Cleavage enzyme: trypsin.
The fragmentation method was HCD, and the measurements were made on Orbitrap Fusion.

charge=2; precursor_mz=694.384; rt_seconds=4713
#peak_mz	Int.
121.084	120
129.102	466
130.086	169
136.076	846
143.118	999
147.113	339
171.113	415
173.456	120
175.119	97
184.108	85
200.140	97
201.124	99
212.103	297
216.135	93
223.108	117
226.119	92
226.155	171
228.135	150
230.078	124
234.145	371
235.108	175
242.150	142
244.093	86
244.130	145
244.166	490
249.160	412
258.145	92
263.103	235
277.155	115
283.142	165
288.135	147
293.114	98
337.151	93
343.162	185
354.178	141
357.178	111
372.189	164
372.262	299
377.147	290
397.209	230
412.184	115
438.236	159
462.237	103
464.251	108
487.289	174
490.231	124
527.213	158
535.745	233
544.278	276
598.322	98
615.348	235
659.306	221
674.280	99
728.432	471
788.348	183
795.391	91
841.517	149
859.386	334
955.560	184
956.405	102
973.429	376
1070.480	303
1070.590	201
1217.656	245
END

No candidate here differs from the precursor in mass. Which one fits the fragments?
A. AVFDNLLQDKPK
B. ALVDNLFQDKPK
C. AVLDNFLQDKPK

Answer: A
Matched b and y ions stand at 11 for A, 5 for B and 8 for C.

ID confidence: secure
Peak labels: 147.113: y1, 244.166: y2, 372.262: y3, 487.289: y4, 615.348: y5, 728.432: y6, 841.517: y7, 955.560: y8, 1070.590: y9, 1217.656: y10, 171.113: b2, 129.102: y1-H2O, 130.086: y1-NH3, 226.155: y2-H2O, 598.322: y5-NH3, 143.118: a2, 343.162: internal-DNL, 357.178: internal-LQD, 372.189: internal-QDK, 377.147: internal-FDN, 490.231: internal-FDNL
Likely co-fragmented peptide: GDFPNAEDFYSK, charge 2, m/z 695.30; its peaks: 234.145: y2, 397.209: y3, 544.278: y4, 659.306: y5, 788.348: y6, 859.386: y7, 973.429: y8, 1070.480: y9